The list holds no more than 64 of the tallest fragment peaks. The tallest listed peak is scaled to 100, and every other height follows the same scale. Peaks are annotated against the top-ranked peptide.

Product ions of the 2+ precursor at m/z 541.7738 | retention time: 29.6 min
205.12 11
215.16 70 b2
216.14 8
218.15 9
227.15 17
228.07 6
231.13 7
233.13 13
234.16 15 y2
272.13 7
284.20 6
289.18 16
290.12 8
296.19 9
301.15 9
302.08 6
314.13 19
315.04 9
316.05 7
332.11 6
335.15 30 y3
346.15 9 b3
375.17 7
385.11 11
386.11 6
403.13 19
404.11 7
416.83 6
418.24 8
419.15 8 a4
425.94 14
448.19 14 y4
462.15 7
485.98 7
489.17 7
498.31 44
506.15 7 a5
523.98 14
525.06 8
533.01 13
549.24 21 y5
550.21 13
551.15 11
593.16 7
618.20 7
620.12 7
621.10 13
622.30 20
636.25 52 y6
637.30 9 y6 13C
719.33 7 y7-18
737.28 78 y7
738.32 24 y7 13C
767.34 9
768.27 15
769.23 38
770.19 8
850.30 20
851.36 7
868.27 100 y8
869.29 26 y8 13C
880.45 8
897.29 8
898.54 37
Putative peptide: DVMTSTLTSK [firm]
Mods: none; Intensity explained: 45%; Bonds covered: 7 of 9; Species: Bacillus subtilis

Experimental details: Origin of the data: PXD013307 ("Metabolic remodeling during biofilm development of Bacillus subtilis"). organism=Bacillus subtilis subsp. subtilis NCIB 3610 = ATCC 6051 = DSM 10. The sample: strain: NCIB 3610; material: pellicle biofilm cells; time: 32 h. Digestion: trypsin. Fragmentation = HCD. Fragments were measured at unit resolution, so match them within 0.5 m/z.